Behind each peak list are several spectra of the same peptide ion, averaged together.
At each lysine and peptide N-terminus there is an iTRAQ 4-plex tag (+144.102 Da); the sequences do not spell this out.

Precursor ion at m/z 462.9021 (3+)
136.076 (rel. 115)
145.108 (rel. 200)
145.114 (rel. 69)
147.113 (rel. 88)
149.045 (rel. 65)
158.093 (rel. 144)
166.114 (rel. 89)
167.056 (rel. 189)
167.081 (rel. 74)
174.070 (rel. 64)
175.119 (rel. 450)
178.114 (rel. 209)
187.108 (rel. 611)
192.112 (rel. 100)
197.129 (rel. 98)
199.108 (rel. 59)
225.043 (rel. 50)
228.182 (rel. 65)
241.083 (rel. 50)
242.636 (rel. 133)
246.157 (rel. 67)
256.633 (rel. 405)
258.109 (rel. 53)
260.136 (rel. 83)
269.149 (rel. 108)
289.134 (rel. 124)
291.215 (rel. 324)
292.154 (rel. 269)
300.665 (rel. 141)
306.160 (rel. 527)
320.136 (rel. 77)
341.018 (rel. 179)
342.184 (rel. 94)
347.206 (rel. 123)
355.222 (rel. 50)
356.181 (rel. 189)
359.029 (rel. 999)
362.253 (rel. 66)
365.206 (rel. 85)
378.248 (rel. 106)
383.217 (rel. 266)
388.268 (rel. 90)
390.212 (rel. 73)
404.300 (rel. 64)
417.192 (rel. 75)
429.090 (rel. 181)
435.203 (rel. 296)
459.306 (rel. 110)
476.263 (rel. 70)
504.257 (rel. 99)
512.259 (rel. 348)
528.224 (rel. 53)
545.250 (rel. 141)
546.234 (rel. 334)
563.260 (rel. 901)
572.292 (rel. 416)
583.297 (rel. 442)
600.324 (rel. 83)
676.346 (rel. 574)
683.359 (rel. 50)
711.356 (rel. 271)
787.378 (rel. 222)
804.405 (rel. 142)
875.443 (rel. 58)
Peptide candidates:
1. THEAQIQEMR	very strong, 99%
Modified residues: only the fixed ones
Chemical formula: C54[13C]3H95N18[15N]O19S
Intensity explained: 55%
Bond coverage: 9 of 9
Order not fixed by the main ion series: none
Peak identities:
whole tag	145.108
y(1)-NH3	158.093
y(1)	175.119
b(2)²⁺	192.112
b(1)	246.157
b(3)²⁺	256.633
QE internal	258.109
y(2)-NH3	289.134
b(4)²⁺	292.154
y(2)	306.160
a(2)	355.222
b(5)²⁺	356.181
b(2)-H2O	365.206
b(2)	383.217
y(3)-H2O	417.192
y(3)	435.203
b(3)	512.259
y(4)-H2O	545.250
y(4)-NH3	546.234
y(4)	563.260
b(4)	583.297
y(5)	676.346
a(5)	683.359
b(5)	711.356
y(6)-NH3	787.378
y(6)	804.405
y(7)	875.443

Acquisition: The sample was taken from Plasmodium falciparum. The peptide ions were fragmented by HCD.